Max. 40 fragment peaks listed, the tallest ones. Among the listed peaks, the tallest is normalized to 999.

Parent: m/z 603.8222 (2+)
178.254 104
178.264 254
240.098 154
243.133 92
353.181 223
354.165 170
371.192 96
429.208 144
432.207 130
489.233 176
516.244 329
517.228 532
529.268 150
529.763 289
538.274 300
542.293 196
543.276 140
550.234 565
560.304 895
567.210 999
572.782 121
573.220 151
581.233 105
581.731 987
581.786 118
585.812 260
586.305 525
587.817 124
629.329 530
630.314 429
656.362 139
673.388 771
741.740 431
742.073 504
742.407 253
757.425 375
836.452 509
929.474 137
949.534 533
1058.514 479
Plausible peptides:
  QELYLKGNEL 0.99
Modifications: none; Elemental formula: C54H87N13O18; Precursor mass error: +0.5 ppm; Backbone bonds with an ion: 6 of 9; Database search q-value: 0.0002; Protein: Platelet glycoprotein Ib alpha chain (GP1BA, P07359); Position in protein: 143-152; Precursor neutral mass: 1205.630 Da; Residues the ladder does not order: Q1-E2, G7-E9
Fragment ions: 240.098 = b2-H2O; 243.133 = y2-H2O; 353.181 = b3-H2O; 354.165 = b3-NH3; 371.192 = b3; 429.208 = internal KGNE; 432.207 = y4; 516.244 = b4-H2O; 517.228 = b4-NH3; 529.268 = b9-H2O^2+; 529.763 = b9-NH3^2+; 538.274 = b9^2+; 542.293 = y5-H2O; 543.276 = y5-NH3; 560.304 = y5; 629.329 = b5-H2O; 630.314 = b5-NH3; 656.362 = y6-NH3; 673.388 = y6; 757.425 = b6-H2O; 836.452 = y7; 929.474 = b8-NH3; 949.534 = y8; 1058.514 = b9-NH3

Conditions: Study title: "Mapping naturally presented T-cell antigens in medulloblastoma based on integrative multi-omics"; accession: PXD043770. Sample organism: Homo sapiens. Enzyme: none (no digestion step). Instrument and fragmentation method: Orbitrap Fusion Lumos, CID.